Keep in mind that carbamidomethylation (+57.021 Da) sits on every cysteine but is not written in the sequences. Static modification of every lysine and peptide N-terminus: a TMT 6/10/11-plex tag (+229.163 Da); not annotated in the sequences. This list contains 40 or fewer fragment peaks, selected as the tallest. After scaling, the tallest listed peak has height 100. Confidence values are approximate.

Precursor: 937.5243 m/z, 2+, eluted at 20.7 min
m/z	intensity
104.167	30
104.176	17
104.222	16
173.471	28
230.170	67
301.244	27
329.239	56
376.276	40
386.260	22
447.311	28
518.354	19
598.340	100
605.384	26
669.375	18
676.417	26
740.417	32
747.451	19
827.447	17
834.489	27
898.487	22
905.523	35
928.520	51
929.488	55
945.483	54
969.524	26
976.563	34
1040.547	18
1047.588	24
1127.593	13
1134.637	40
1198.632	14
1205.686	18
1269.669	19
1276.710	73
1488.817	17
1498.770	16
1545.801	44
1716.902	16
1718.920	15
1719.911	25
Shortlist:
#1 VGPDAASAAASAASAAK 0.99
Modified residues: only the fixed ones
Monoisotopic mass: 1873.0311 Da
Mass error: +1.6 ppm
Matched intensity: 78%
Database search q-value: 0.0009
Species: Chlamydomonas reinhardtii
Residues the ladder does not order: P3-D4
Peaks accounted for:
| m/z | ion |
|---|---|
| 598.340 | b4 |
| 1276.710 | y13 |
| 230.170 | whole tag |
| 329.239 | b1 |
| 928.520 | parent-H2O++ |
| 1545.801 | y16 |
| 376.276 | y1 |
| 1134.637 | y11 |
| 905.523 | y8 |
| 976.563 | y9 |
| 740.417 | b6 |
| 447.311 | y2 |
| 834.489 | y7 |
| 301.244 | a1 |
| 676.417 | y5 |
| 605.384 | y4 |
| 969.524 | b9 |
| 1047.588 | y10 |
| 386.260 | b2 |
| 898.487 | b8 |
| 518.354 | y3 |
| 747.451 | y6 |
| 1269.669 | b13 |
| 669.375 | b5 |
| 1205.686 | y12 |
| 1040.547 | b10 |
| 827.447 | b7 |
| 1498.770 | b16 |
| 1198.632 | b12 |
| 1127.593 | b11 |

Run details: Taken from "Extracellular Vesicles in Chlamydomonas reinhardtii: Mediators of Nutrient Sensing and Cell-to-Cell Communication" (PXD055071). Species: Chlamydomonas reinhardtii. The sample: material: extracellular vesicles from culture medium. The digestion used trypsin. Measured on Orbitrap Fusion (HCD).